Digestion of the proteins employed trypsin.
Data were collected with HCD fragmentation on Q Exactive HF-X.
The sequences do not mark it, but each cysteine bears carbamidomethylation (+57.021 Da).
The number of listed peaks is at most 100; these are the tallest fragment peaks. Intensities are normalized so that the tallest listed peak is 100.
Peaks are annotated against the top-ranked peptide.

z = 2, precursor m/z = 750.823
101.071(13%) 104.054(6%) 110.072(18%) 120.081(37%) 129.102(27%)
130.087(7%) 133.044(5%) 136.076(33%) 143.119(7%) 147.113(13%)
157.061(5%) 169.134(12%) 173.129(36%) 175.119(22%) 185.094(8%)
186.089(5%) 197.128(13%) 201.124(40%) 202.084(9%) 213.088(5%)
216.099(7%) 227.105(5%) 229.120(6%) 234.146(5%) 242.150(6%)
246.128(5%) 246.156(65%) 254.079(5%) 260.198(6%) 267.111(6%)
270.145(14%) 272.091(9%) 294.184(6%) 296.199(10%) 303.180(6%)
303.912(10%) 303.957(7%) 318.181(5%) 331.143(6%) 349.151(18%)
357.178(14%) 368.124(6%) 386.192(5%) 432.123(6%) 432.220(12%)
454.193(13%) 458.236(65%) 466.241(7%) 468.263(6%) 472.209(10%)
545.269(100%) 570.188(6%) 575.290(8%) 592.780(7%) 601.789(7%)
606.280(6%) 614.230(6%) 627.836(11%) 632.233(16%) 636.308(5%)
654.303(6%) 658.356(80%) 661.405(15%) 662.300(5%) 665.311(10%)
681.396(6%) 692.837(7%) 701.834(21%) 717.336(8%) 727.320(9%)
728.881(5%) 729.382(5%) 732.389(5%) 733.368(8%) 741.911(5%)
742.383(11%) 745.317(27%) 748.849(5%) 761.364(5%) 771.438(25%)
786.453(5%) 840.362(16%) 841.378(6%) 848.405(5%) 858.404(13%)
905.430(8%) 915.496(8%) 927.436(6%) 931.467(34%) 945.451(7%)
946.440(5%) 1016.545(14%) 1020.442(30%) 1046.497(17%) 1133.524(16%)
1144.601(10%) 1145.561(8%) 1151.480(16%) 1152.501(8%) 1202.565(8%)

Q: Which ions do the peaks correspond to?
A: 175.12 -> y1; 246.16 -> y2; 458.24 -> y4; 545.27 -> y5; 658.36 -> y6; 771.44 -> y7; 931.47 -> y8; 466.24 -> y8(2+); 1046.50 -> y9; 1133.52 -> y10; 201.12 -> b2; 368.12 -> b3; 570.19 -> b5; 1202.57 -> y11-98; 270.15 -> b3-98; 357.18 -> b4-98; 472.21 -> b5-98; 632.23 -> b6-98; 745.32 -> b7-98; 858.40 -> b8-98; 173.13 -> a2; 701.83 -> prec-98(2+); 185.09 -> SP internal; 213.09 -> PD internal; 133.04 -> immonium C(cam)

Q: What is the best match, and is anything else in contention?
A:
1) SLS[+79.9663]SDCILSPDAR 95%

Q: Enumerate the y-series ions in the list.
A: y1, y2, y4, y5, y6, y7, y8, y9 and y10.